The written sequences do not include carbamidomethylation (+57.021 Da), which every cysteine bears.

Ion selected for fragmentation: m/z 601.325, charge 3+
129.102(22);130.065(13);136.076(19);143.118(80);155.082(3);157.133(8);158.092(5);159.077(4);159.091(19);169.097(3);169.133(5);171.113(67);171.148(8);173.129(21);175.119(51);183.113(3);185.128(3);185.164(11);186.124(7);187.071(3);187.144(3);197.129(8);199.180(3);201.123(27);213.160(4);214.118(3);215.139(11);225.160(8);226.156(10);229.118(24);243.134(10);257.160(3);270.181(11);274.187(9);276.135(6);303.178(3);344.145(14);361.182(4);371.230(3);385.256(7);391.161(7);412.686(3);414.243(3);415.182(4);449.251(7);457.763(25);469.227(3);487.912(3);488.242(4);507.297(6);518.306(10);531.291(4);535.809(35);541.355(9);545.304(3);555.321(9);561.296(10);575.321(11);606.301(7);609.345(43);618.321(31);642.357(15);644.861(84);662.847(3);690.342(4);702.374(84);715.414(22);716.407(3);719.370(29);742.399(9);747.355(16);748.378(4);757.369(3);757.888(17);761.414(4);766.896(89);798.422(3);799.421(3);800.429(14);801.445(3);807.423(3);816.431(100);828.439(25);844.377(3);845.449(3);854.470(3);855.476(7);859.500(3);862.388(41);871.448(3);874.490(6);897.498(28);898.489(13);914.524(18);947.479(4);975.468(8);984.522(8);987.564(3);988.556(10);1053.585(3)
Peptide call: AVVEDAFGVPFERPIR
ID confidence: confident
Mods: none; Elemental formula: C83H128N22O23; Bond coverage: 12 of 15; Protein: Oxidoreductase (FRAAL5403, Q0RES0); Residues: 96-111; Protein's organism: Frankia alni; Precursor neutral mass: 1800.953 Da; Stretches of unproven order: A1-V2, P10-E12
Explained peaks:
m/z 816.431: y(14)++
m/z 766.896: y(13)++
m/z 702.374: y(12)++
m/z 644.861: y(11)++
m/z 143.118: a(2)
m/z 171.113: b(2)
m/z 175.119: y(1)
m/z 609.345: y(10)++
m/z 535.809: y(9)++
m/z 897.498: y(7)-NH3
m/z 201.123: internal VE-CO
m/z 457.763: y(7)++
m/z 229.118: internal VE
m/z 914.524: y(7)
m/z 757.888: b(14)++
m/z 344.145: internal VED
m/z 270.181: b(3)
m/z 541.355: y(4)
m/z 197.129: internal VP
m/z 391.161: internal DAFG
m/z 385.256: y(3)
m/z 449.251: y(7)-NH3++
m/z 276.135: internal AFG
m/z 507.297: y(8)++
m/z 169.133: internal VP-CO
m/z 158.092: y(1)-NH3
m/z 159.077: internal DA-CO
m/z 415.182: internal VEDA
m/z 1053.585: y(9)-NH3
m/z 807.423: y(14)-H2O++
m/z 187.071: internal DA

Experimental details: Species of origin: Frankia alni ACN14a. Sample conditions: strain: ACN14a. Proteolysis was carried out with trypsin. Spectrometer: Q Exactive.